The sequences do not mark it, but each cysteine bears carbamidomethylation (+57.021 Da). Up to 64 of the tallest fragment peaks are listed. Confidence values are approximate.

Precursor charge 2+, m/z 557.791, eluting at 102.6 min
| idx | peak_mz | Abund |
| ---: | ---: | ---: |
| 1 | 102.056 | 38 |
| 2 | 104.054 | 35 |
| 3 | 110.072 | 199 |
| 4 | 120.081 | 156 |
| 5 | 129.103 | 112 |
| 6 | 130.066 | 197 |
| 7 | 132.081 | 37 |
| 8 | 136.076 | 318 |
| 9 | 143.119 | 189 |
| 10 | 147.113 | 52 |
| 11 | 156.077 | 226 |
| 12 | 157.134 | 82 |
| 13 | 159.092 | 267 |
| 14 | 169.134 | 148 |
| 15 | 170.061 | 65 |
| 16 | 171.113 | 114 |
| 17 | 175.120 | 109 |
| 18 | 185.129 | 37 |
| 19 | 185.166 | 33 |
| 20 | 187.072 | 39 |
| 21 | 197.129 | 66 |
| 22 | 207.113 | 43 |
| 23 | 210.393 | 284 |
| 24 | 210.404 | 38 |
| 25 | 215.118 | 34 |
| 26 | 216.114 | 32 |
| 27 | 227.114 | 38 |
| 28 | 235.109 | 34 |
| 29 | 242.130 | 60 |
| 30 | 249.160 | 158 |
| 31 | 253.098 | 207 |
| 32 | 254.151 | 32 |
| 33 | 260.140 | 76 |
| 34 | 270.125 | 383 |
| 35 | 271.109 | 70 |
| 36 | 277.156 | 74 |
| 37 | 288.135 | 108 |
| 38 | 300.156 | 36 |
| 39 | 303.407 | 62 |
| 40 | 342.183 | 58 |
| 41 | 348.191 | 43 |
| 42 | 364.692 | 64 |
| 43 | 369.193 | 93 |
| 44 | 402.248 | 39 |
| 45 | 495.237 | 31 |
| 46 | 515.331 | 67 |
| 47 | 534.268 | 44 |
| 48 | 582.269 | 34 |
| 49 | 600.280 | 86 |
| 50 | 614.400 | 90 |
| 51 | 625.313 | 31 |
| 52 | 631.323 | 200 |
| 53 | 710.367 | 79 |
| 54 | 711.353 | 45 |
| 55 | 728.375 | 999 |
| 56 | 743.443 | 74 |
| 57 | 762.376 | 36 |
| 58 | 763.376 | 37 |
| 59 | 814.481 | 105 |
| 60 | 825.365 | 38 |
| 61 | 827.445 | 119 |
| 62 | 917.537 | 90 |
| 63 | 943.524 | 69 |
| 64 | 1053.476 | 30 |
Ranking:
  WTVPPWNSK | high, 99%
Modified residues: none; Calculated mass: 1113.5607 Da; Explained intensity: 40%; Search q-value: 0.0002; Neutral mass: 1113.567 Da; Specificity: one end was not made by the enzyme
Peak identities: 129.103 -> y1-H2O | 147.113 -> y1 | 159.092 -> W immonium | 260.140 -> a2 | 270.125 -> b2-H2O | 288.135 -> b2 | 348.191 -> y3 | 364.692 -> y6 2+ | 369.193 -> b3-H2O | 495.237 -> PPWN internal | 534.268 -> y4 | 582.269 -> PPWNS internal | 631.323 -> y5 | 710.367 -> y6-H2O | 711.353 -> y6-NH3 | 728.375 -> y6 | 827.445 -> y7

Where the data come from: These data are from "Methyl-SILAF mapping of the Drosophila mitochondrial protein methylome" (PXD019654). In terms of species, the sample is from Drosophila melanogaster. Cleavage enzyme: trypsin. MS/MS fragmentation: HCD.